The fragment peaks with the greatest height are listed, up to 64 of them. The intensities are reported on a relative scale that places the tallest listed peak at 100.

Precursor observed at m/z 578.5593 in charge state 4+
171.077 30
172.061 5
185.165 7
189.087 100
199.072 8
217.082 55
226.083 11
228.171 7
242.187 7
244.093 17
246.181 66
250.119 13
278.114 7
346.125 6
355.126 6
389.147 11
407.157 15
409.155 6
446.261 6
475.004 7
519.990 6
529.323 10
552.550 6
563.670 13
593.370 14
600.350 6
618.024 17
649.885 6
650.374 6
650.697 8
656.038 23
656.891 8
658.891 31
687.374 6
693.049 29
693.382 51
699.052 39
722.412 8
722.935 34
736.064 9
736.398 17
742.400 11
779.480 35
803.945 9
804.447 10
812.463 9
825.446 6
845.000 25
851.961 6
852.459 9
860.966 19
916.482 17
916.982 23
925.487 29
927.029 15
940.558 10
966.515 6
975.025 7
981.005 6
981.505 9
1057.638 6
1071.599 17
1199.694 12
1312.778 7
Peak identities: 189.087 (a2); 246.181 (y2); 217.082 (b2); 699.052 (y18^3); 779.480 (y14^2); 722.935 (y13^2); 658.891 (y12^2); 845.000 (y15^2); 656.038 (y17^3); 244.093 (int EN); 618.024 (y16^3); 407.157 (int ENY); 593.370 (y11^2); 563.670 (y15^3); 250.119 (int NY-CO); 389.147 (int ENY-H2O); 226.083 (int EN-H2O); 529.323 (y10^2); 199.072 (b2-H2O); 228.171 (y2-H2O); 278.114 (int NY); 242.187 (int LK); 446.261 (y4); 649.885 (y12-H2O^2); 650.374 (y12-NH3^2); 1057.638 (y10); 409.155 (int NYM); 346.125 (b3); 519.990 (y14^3)
Sequences that fit:
- SEENYMLKMKASRALLAEVK (confidence 99%)
Calculated mass: 2310.2076 Da; Precursor error: +0.2 ppm; Explained intensity: 58%; Bond coverage: 11 of 19; Measured neutral mass: 2310.208 Da

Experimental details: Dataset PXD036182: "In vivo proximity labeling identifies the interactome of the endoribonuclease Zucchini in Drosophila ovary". Derived from Drosophila melanogaster. The sample: material: ovary; genotype: transgenic Zucchini-TurboID; treatment: bait: Zucchini-TurboID; extract: streptavidin-enriched biotinylated peptides. The proteins had been digested by trypsin. The mass spectrometer used was Orbitrap Eclipse, with HCD as the fragmentation method.